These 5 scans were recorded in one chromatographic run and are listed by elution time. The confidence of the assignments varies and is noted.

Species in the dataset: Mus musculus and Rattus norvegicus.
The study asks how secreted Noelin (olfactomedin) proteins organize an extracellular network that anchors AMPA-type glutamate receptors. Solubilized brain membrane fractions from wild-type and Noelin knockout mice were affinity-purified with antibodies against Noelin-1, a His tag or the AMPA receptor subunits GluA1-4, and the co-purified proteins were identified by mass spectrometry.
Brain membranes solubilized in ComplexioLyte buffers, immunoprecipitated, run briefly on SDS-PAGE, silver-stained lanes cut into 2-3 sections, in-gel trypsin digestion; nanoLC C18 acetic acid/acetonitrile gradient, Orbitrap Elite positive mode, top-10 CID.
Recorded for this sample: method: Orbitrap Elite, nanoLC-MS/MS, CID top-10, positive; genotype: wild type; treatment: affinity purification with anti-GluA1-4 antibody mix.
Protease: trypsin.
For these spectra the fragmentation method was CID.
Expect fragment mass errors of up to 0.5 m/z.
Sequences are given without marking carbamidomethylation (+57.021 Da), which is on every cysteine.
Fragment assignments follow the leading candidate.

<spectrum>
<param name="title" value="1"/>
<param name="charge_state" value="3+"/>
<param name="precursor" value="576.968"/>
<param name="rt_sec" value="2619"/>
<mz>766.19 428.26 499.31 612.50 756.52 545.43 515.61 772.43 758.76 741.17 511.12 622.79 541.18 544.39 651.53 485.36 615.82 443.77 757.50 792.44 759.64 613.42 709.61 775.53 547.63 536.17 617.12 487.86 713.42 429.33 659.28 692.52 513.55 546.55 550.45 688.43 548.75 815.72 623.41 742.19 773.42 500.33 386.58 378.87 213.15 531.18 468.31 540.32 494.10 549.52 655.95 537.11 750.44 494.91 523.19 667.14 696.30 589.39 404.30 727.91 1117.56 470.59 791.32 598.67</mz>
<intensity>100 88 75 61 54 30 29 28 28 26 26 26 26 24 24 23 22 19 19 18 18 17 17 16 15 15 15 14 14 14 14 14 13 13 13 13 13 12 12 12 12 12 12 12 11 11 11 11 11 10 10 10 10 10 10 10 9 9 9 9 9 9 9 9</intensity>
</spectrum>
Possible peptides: no reliable match

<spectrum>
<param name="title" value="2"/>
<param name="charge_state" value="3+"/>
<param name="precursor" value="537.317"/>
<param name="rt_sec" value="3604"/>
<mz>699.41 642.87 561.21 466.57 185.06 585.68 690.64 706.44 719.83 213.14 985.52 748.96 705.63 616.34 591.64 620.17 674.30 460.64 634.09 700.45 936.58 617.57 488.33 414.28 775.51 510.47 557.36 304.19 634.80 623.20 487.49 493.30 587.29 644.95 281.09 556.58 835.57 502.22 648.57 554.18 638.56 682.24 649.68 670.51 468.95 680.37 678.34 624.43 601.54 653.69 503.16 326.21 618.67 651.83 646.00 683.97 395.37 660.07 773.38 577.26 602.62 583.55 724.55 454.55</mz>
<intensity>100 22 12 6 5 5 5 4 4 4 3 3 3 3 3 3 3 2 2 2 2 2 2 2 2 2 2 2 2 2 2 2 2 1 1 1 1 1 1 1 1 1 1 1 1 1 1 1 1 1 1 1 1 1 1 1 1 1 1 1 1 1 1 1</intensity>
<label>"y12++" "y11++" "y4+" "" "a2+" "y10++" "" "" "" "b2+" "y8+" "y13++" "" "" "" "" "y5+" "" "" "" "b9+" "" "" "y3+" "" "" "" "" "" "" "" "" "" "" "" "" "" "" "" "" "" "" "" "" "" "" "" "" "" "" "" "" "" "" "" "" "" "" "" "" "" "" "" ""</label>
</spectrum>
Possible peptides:
1. LVINGKPITIFQE[Dehydrated]R (0.65)
2. something unlisted (0.35)

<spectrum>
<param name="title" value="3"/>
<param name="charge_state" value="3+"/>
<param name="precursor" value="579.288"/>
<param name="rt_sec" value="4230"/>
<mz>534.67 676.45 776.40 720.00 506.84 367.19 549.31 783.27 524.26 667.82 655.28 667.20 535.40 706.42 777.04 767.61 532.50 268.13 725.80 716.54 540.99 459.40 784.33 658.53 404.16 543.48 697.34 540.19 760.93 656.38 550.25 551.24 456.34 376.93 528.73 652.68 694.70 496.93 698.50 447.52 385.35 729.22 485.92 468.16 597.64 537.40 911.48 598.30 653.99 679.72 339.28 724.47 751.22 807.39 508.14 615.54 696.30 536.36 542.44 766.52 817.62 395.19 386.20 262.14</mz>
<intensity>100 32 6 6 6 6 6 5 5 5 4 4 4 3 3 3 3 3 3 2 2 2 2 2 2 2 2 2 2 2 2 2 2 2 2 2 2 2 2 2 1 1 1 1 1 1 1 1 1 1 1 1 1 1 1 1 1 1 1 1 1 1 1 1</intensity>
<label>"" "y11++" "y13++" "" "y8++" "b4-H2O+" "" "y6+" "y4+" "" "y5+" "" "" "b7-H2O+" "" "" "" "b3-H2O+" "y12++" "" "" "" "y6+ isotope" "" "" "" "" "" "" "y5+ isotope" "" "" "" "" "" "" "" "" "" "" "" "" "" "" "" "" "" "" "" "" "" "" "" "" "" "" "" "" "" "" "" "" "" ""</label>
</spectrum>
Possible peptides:
1. ALTVPELTQQMFDS[Formyl]K (0.90)
Modifications: formylation on S14
Explained intensity: 28%
Residues the ladder does not order: A1-L2, P5-L7, T8-Q9, F12-K15

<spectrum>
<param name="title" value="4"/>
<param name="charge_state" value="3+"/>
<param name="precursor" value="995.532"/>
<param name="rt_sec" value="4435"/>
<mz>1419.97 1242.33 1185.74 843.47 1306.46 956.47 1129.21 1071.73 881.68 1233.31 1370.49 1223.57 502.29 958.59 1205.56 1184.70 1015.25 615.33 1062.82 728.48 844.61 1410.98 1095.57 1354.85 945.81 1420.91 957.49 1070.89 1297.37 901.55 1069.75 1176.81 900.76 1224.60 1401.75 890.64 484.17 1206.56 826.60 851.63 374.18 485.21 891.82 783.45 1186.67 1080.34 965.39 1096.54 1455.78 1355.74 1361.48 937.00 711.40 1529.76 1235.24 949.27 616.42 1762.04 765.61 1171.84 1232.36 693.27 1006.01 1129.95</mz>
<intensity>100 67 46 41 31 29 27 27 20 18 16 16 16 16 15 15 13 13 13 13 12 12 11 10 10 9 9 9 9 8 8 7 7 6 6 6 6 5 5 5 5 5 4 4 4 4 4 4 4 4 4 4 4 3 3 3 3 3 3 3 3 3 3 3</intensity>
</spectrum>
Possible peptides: unidentified

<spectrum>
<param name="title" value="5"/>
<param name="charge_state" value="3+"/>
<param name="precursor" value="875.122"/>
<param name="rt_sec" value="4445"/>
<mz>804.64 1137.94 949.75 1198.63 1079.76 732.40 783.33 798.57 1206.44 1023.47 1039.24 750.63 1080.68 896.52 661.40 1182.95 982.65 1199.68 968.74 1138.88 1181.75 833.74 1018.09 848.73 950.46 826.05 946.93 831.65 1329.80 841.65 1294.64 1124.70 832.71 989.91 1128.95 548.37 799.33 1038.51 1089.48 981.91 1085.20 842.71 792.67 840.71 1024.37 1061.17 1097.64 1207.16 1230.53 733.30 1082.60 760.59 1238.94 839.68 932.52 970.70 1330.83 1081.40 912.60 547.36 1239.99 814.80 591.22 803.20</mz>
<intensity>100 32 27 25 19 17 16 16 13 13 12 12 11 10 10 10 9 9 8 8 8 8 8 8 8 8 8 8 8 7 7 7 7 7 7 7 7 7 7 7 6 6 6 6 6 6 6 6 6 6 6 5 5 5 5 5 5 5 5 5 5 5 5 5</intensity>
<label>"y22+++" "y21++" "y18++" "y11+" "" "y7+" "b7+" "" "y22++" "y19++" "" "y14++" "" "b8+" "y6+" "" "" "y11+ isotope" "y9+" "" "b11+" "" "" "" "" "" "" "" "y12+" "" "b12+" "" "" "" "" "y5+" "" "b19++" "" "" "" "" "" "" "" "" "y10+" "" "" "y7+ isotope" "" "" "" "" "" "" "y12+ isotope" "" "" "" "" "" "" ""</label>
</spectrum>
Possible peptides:
1. VIHDNFGIVEGLMTT[Formyl]VHAITATQK (0.75)
2. VIHDNFGIVEGLMT[Formyl]TVHAITATQK (0.10)